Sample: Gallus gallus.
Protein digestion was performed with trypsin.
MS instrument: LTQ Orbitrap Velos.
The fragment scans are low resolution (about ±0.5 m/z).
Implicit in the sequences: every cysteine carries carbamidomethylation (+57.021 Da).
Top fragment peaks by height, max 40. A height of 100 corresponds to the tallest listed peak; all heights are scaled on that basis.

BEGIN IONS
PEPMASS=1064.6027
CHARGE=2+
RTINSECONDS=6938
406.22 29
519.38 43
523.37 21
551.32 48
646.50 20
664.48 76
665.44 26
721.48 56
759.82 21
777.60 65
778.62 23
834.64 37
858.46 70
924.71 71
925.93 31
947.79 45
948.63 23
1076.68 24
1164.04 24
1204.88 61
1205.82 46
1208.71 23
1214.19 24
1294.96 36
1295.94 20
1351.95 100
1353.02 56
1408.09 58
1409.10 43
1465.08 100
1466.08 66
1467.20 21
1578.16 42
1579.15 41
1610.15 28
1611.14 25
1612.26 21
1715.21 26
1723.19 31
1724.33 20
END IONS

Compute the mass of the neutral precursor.
2127.191 Da, found by subtracting 1.00728 from the m/z and multiplying the difference by 2.

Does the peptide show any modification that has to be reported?
No, none to report.

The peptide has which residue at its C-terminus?
Lysine, written K.

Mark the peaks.
406.22 → y4
519.38 → y5
523.37 → a5
551.32 → b5
646.50 → b6-H2O
664.48 → b6
665.44 → b6 iso1
721.48 → y7
759.82 → b7-H2O
777.60 → b7
778.62 → b7 iso1
834.64 → y8
858.46 → y15^2
924.71 → b8
947.79 → y9
948.63 → y9 iso1
1076.68 → y10
1164.04 → b10-H2O
1204.88 → y11
1205.82 → y11 iso1
1294.96 → b11
1295.94 → b11 iso1
1351.95 → y12
1353.02 → y12 iso1
1408.09 → b12
1409.10 → b12 iso1
1465.08 → y13
1466.08 → y13 iso1
1578.16 → y14
1579.15 → y14 iso1
1610.15 → b14
1611.14 → b14 iso1
1715.21 → y15
1723.19 → b15
1724.33 → b15 iso1

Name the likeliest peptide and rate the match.
1. SVNIHLLFKELLSDITASK 0.99

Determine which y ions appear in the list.
y4, y5, y7, y8, y9, y10, y11, y12, y13, y14 and y15.

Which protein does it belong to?
Ovalbumin-related protein X (SERPINB14C) (OVALX, A0A8V0YAS0), residues 136 to 154.